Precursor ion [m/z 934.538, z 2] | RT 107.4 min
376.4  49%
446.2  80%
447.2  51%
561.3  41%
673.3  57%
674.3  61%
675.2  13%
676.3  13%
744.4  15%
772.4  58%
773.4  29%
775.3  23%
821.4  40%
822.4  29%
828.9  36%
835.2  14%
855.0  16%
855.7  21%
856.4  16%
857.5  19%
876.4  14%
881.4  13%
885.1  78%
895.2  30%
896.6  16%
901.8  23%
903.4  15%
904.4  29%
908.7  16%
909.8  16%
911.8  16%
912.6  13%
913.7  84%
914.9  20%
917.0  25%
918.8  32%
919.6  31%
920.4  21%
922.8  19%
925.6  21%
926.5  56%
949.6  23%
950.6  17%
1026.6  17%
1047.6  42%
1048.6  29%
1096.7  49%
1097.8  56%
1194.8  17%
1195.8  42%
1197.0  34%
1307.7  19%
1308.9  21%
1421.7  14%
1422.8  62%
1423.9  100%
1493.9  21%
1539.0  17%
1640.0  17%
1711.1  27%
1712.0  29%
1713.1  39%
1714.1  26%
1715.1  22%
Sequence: (+229.16)-TDGK(+42.01)VFQFLNAK(+229.16)
Probability correct: 99%
Cleavages seen: 9 of 11 | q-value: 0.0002 | Taxon: Homo sapiens | Precursor neutral mass: 1867.061 Da | Order not fixed by the main ion series: T1-D2, G3-K4
Identified fragments: 376.4 is y1, 446.2 is b2, 561.3 is y3, 673.3 is b4, 674.3 is y4, 675.2 is y4 isotope, 744.4 is a5, 772.4 is b5, 773.4 is b5 isotope, 821.4 is y5, 925.6 is parent-H2O^2+, 949.6 is y6, 950.6 is y6 isotope, 1047.6 is b7, 1048.6 is b7 isotope, 1096.7 is y7, 1195.8 is y8, 1307.7 is b9, 1421.7 is b10, 1422.8 is y10

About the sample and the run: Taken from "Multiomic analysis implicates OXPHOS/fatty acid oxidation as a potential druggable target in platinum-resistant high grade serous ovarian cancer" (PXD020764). This one is from Homo sapiens. Experimental condition: material: cells; health: high grade serous ovarian cancer; extract: acetyl-lysine peptide enrichment (acetylome); multiplexed conditions: cell line pairs (platinum-sensitive and resistant), carboplatin 8 h, 24 h or vehicle, plus bridge channel. The proteins had been digested by trypsin. Mass spectrometer Orbitrap Fusion, fragmentation CID. Fragments were measured at unit resolution, so match them within 0.5 m/z.